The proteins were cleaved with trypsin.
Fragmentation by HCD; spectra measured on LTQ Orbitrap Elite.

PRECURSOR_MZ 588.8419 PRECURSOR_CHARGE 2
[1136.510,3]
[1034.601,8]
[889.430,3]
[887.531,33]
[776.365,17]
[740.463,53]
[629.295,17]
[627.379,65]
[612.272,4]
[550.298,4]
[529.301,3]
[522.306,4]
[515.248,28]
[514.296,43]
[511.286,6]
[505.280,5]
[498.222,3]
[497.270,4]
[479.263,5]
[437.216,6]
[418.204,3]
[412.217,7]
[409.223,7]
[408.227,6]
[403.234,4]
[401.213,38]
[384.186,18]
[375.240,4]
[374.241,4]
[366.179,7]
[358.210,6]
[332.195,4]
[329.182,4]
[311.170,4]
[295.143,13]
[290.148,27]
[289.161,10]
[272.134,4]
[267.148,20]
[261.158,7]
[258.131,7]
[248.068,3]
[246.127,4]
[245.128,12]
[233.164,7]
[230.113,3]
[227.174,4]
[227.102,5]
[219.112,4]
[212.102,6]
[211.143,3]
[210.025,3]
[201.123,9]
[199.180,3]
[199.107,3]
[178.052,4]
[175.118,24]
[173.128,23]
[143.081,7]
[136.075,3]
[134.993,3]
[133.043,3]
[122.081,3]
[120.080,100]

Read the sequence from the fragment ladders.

The 2+ precursor ion, m/z 588.8419, has neutral mass 1175.669 Da.

y series, C-terminal residue first, counted from water plus a proton (19.018):
y1 175.118: +156.100 = R
y3 401.213: +226.095 = maybe E + P; order not shown
y4 514.296: +113.083 = L/I
y5 627.379: +113.083 = L/I
y6 740.463: +113.084 = L/I
y7 887.531: +147.068 = F
y8 1034.601: +147.070 = F
Subtracting the last y ion from MH+: 142.08 = possibly A + A

We read the b series from the N-terminus, starting from a proton (1.007):
b2 143.081: +142.074 = possibly A + A
b3 290.148: +147.067 = F
b4 437.216: +147.068 = F
b5 550.298: +113.082 = L/I

What the steps support is <142.074>FFLLL<226.095>R; they leave the rest open. Leu and Ile weigh the same, so both are written L.

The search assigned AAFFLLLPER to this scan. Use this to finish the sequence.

AA weighs 142.074, for the gap of 142.074.
PE weighs 226.095, for the gap of 226.095.
Total: 1175.670 Da calculated, 1175.669 Da from the precursor.

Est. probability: 99%
Matched peaks: 120.080 (imm(F)), 143.081 (b2), 175.118 (y1), 199.107 (int(PE-CO)), 199.180 (int(LL-CO)), 211.143 (int(LP)), 219.112 (int(AF)), 227.102 (int(PE)), 227.174 (int(LL)), 233.164 (int(FL-CO)), 261.158 (int(FL)), 267.148 (int(FF-CO)), 290.148 (b3), 295.143 (int(FF)), 366.179 (int(AFF)), 374.241 (int(FLL)), 384.186 (y3-NH3), 401.213 (y3), 408.227 (int(FFL)), 409.223 (a4), 437.216 (b4), 479.263 (int(AFFL)), 497.270 (y4-NH3), 514.296 (y4), 522.306 (a5), 550.298 (b5), 627.379 (y5), 740.463 (y6), 887.531 (y7), 1034.601 (y8)